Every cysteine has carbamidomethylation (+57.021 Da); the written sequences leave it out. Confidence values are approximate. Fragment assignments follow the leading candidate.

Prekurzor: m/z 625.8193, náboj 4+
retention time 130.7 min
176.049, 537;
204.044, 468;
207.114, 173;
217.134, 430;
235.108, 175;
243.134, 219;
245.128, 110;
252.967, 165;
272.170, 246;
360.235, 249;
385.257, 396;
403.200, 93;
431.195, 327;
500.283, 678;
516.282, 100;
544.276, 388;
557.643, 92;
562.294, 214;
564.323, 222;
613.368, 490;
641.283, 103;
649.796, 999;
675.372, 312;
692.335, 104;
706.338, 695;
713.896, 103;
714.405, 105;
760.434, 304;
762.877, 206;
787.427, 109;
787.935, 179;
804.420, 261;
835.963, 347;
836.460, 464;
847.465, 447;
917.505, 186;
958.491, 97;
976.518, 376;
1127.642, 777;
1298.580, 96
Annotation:
ion	m/z
y2+ +PR	272.170
y3+ +L	385.257
y4+ +D	500.283
y5+ +L	613.368
y6+ +F	760.434
y7+ +S	847.465
y8+ +E	976.518
b12+	1298.580
b12++	649.796
b13++ +L	706.338
b14++ +I	762.877
y8-H2O+	958.491
b4-NH3++	235.108
b12-NH3++	641.283
internal IE	243.134
Assignment: KMEPAHGFIDGDLIESFLDLPR
Probability: 90%
PTMs: none; Molecular formula: C113H174N28O34S; Calculated mass: 2499.2468 Da; Precursor mass error: +0.5 ppm; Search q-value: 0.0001; Order not shown by the fragments: K1-D12, P21-R22

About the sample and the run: Species: Nematostella vectensis. Enzyme used for proteolysis: trypsin. Measured on Q Exactive (HCD).